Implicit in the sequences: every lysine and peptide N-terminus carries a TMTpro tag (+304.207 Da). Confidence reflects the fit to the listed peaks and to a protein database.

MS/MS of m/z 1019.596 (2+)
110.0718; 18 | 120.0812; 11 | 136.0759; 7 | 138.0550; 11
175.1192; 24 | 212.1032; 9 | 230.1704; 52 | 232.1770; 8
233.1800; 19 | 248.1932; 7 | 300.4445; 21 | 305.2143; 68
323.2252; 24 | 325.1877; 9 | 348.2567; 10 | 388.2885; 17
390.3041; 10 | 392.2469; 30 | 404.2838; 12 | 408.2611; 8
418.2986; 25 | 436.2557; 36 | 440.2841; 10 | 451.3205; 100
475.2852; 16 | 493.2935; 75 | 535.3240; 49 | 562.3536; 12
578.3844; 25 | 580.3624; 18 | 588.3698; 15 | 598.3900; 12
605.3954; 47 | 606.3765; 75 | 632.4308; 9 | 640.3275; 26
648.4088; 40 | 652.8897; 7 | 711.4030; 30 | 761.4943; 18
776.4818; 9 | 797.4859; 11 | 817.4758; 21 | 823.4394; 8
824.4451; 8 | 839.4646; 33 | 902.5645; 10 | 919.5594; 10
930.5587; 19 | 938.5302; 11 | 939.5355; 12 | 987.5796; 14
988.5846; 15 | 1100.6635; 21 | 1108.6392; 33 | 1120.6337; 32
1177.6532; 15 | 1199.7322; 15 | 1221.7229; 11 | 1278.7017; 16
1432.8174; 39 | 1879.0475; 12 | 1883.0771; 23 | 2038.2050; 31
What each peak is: y1 451.3205; y2 580.3624; y3 711.4030; y4 839.4646; y5 938.5302; y7 1108.6392; y8 1221.7229; y10 1432.8174; b1 392.2469; b2 493.2935; b3 606.3765; b5 817.4758; b6 930.5587; b7 987.5796; b8 1100.6635; b9 1199.7322; y2-H2O 562.3536; b2-H2O 475.2852; b3-H2O 588.3698; a3 578.3844; a6 902.5645; internal PN 212.1032; internal LPN 325.1877; whole tag 305.2143; y5 isotope 939.5355; b7 isotope 988.5846
Peptide call: STLPNLGLVQMEK
Probability correct: 0.99
Runners-up: nothing close
Mods: only the fixed ones
Chemical formula: C78[13C]14H158N18[15N]4O26S
Explained intensity: 51%
Source protein: TBC1 domain family member 1 (TBC1D1, Q86TI0)
Position in protein: 1028-1040
Species: Homo sapiens
Precursor neutral mass: 2037.177 Da
Stretches of unproven order: P4-N5

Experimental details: Origin (species): Homo sapiens. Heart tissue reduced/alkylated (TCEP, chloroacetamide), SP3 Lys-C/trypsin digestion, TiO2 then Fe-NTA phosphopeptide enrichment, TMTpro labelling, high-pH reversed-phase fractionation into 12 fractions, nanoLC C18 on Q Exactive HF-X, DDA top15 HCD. Enzyme: trypsin. Run on Q Exactive HF-X. These are deconvoluted peaks, so an ion of higher charge, the precursor included, can appear at its 1+ m/z.